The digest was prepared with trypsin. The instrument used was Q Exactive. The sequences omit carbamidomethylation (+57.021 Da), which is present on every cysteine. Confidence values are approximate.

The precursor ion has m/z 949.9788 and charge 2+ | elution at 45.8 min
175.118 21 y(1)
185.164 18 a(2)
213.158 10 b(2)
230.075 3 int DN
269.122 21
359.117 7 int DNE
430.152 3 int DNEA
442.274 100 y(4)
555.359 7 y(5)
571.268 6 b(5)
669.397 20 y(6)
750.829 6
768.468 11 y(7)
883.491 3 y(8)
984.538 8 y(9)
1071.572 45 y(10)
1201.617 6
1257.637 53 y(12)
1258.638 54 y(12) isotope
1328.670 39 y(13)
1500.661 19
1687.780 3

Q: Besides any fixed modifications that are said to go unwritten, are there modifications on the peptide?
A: Nope.

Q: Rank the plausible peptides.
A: IVDNEAGESTDVNLPGIR
P(correct): 0.99

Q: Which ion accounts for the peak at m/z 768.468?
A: The peak at m/z 768.468 belongs to y(7), i.e. the last 7 residues (VNLPGIR), charge 1+.

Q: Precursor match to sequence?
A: Using the theoretical m/z of 949.9763, one obtains an error of +2.6 ppm.